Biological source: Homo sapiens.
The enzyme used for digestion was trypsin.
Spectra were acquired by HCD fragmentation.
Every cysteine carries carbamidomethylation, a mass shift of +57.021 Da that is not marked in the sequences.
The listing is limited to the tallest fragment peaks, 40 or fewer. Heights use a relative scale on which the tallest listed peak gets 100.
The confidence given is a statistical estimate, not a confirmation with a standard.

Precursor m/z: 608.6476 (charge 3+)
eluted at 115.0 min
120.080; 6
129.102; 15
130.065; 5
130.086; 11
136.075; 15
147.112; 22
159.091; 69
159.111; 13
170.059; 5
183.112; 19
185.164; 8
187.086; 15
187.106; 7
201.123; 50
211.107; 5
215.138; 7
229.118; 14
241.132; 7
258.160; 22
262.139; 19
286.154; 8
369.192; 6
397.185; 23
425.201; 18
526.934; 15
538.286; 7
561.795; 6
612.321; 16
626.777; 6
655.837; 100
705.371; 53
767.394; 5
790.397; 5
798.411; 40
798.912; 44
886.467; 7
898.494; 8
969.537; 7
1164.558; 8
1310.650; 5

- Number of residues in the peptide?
  It has 16 residues.

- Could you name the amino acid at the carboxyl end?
  Residue: lysine (K).

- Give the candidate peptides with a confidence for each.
  EVWVSTAARNATIYDK
Est. probability: 0.99

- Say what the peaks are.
  - 129.102: y1-H2O
- 130.086: y1-NH3
- 136.075: Imm-Y
- 147.112: y1
- 159.091: Imm-W
- 159.111: int VS-CO
- 187.106: int VS
- 201.123: a2
- 211.107: b2-H2O
- 215.138: int TI
- 229.118: b2
- 258.160: int VW-CO
- 262.139: y2
- 286.154: int VW
- 397.185: b3-H2O
- 425.201: y3
- 538.286: y4
- 561.795: y10 2+
- 612.321: y11 2+
- 655.837: y12 2+
- 705.371: y13 2+
- 798.411: y14 2+
- 798.912: y14 2+ M+1